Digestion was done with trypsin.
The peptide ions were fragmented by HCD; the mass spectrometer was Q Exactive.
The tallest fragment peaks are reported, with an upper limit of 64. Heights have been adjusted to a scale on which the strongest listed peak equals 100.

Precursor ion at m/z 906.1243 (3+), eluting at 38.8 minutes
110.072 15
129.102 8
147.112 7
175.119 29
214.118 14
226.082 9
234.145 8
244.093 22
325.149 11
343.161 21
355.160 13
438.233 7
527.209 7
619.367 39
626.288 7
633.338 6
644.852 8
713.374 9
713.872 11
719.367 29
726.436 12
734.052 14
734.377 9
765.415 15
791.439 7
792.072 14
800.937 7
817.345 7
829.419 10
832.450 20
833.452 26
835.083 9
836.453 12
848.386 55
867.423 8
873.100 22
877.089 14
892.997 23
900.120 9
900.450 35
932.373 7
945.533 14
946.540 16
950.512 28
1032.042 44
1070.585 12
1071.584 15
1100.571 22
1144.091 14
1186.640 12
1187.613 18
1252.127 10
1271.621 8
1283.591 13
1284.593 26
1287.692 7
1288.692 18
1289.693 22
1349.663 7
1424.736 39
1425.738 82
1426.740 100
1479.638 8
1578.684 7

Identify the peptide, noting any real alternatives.
VNESSHYDLAFTDVHFKPGQIRR - 99%

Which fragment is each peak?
[(1032.042, "y(17)²⁺"), (619.367, "y(10)²⁺"), (900.450, "precursor-NH3³⁺"), (175.119, "y(1)"), (950.512, "y(16)²⁺"), (892.997, "y(15)²⁺"), (873.100, "y(22)³⁺"), (1100.571, "y(18)²⁺"), (343.161, "b(3)"), (1187.613, "y(20)²⁺"), (110.072, "imm. H"), (1144.091, "y(19)²⁺"), (214.118, "b(2)"), (792.072, "y(20)³⁺"), (726.436, "y(6)"), (836.453, "y(14)²⁺"), (325.149, "b(3)-H2O"), (1252.127, "y(21)²⁺"), (835.083, "y(21)³⁺"), (900.120, "precursor-H2O³⁺"), (1479.638, "b(13)"), (1271.621, "b(22)²⁺"), (817.345, "b(7)"), (932.373, "b(8)"), (800.937, "y(13)²⁺")]